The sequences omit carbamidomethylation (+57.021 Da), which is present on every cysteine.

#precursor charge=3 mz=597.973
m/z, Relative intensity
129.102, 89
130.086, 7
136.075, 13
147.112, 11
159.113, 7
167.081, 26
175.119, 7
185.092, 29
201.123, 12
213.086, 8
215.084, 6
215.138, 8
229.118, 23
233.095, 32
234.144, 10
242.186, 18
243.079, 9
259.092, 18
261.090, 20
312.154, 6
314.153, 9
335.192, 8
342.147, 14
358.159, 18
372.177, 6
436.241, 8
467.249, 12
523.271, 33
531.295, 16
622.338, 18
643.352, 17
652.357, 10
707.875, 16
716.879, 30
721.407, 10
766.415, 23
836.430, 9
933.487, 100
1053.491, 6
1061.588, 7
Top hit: EMVEELKPDVVSTTSK, probability 0.99
Elemental formula: C76H130N18O29S
Theoretical neutral mass: 1790.8972 Da
Matched intensity: 90%
Cleavages seen: 13 of 15
Protein: Small ribosomal subunit protein RACK1 (100117752, A0A7M7QRJ8)
Precursor neutral mass: 1790.897 Da
Order not fixed by the main ion series: E1-M2, E5-L6
Explained peaks:
ion	m/z
y1-H2O	129.10
y1-NH3	130.09
y1	147.11
internal PD-CO	185.09
internal VE-CO	201.12
internal PD	213.09
internal VE	229.12
a2	233.10
y2	234.14
internal LK	242.19
b2-H2O	243.08
internal EE	259.09
b2	261.09
internal PDV	312.15
y3	335.19
b3-H2O	342.15
internal VEE	358.16
internal EEL	372.18
y4	436.24
y9 2+	467.25
y5	523.27
y10 2+	531.30
y6	622.34
y12-H2O 2+	643.35
y12 2+	652.36
y13-H2O 2+	707.88
y13 2+	716.88
y7	721.41
y14 2+	766.42
y8	836.43
y9	933.49
b9-H2O	1053.49
y10	1061.59

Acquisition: Species sampled: Nasonia vitripennis. Tissues crushed in liquid nitrogen, lysed in PBS with 0.1% SDS and protease inhibitors; 15 µg short-run SDS-PAGE, single band in-gel reduced, alkylated, trypsin-digested; label-free nanoLC-MS/MS on Q Exactive HF. Protein digestion was performed with trypsin. Instrument for these spectra: Q Exactive HF.